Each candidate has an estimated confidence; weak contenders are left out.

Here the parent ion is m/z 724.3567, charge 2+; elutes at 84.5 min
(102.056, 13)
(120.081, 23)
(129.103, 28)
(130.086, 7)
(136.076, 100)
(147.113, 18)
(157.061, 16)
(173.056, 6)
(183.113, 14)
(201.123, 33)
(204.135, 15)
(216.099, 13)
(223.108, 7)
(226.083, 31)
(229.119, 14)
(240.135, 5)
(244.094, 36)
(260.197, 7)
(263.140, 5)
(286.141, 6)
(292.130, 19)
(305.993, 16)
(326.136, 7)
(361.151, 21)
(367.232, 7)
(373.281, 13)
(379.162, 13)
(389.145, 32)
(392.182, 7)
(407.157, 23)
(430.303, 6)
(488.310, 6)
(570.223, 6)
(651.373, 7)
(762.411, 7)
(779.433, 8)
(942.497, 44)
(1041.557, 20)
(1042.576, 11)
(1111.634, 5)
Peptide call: [Formyl]-QSYVYQYDLLK
Assignment confidence: 90%
Not ruled out: -
PTMs: formylation on the N-terminus | Formula: C68H98N14O21 | Error: -2.9 ppm | Explained intensity: 76% | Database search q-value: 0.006 | Organism: Clostridioides difficile | Neutral mass: 1446.699 Da
Ions assigned:
- y1-H2O, 129.103
- y1-NH3, 130.086
- immonium Y, 136.076
- y1, 147.113
- b1, 157.061
- int DL-CO, 201.123
- a2, 216.099
- b2-H2O, 226.083
- int DL, 229.119
- b2, 244.094
- y2, 260.197
- int YV, 263.140
- int YQ, 292.130
- y3, 373.281
- a3, 379.162
- b3-H2O, 389.145
- int YDL, 392.182
- b3, 407.157
- y4, 488.310
- int YQYD, 570.223
- y5, 651.373
- y6-NH3, 762.411
- y6, 779.433
- y7, 942.497
- y8, 1041.557

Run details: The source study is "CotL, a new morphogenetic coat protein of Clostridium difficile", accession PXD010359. The specimen is from Clostridioides difficile 630. Spore protein pellets in 8 M urea/100 mM NH4HCO3, sonicated, reduced (TCEP), alkylated (iodoacetamide), digested with Lys-C then trypsin, C18 desalted; nLC-1000 coupled to Q Exactive HF, DDA. Recorded for this sample: strain: 630; material: spores; extract: total spore proteins, urea 8 M. Enzymatic digestion was performed using trypsin. Acquisition: HCD on Q Exactive HF.